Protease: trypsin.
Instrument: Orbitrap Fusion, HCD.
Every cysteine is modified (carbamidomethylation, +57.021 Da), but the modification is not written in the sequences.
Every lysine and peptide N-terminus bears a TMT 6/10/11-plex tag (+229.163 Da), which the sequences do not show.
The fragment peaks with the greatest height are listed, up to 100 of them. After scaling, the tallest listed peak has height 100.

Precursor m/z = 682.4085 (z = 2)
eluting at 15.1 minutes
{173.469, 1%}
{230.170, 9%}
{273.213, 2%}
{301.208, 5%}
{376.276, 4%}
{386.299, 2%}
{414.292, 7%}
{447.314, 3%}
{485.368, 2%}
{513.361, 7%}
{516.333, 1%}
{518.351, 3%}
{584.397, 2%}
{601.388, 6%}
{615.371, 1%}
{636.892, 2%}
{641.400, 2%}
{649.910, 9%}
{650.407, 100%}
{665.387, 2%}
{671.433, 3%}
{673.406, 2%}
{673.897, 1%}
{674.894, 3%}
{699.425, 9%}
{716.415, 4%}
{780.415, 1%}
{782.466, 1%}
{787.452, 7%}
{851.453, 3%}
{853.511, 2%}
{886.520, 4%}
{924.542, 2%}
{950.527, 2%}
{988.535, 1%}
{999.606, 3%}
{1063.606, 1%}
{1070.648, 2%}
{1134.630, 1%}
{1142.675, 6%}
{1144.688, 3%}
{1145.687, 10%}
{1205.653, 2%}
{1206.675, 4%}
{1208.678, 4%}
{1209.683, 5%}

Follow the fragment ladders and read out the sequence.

Precursor (2+) at m/z 682.4085: neutral mass 1362.802 Da.

The y-ion series, read from the C-terminus, with a start of 19.018 (water plus a proton):
y1 376.276: +357.258 = K(+229.16)
y2 447.314: +71.038 = A
y3 518.351: +71.037 = A
y4 665.387: +147.036 = M(+15.99)
y5 780.415: +115.028 = D
y6 851.453: +71.038 = A
y7 950.527: +99.074 = V
y8 1063.606: +113.079 = L/I
What is left from the last y ion to MH+: 300.20 = A with the terminal +229.16

From a start of one proton (1.007), the b ions read from the N-terminal end:
b1 301.208: +300.201 = A with the terminal +229.16
b2 414.292: +113.084 = L/I
b3 513.361: +99.069 = V
b4 584.397: +71.036 = A
b5 699.425: +115.028 = D
b(n) 988.535: +289.110 = unidentified residues
Last b ion to whole peptide (MH+, less water): 357.26 = K(+229.16)

The matched sequence, ALVADM[Oxidation]AAK, has a theoretical mass of 1362.795 Da. These steps cannot tell L from I.

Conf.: very strong
Labelled peaks:
650.407,precursor-CH4SO++
230.170,whole tag
699.425,b5
414.292,b2
513.361,b3
787.452,y6-CH4SO
601.388,y4-CH4SO
301.208,b1
886.520,y7-CH4SO
376.276,y1
716.415,y5-CH4SO
671.433,a5
999.606,y8-CH4SO
851.453,y6
518.351,y3
447.314,y2
584.397,b4
273.213,a1
665.387,y4
485.368,a3
673.406,precursor-H2O++
386.299,a2
924.542,b8-CH4SO
950.527,y7
780.415,y5
782.466,b6-CH4SO
673.897,precursor-NH3++
1063.606,y8
988.535,b8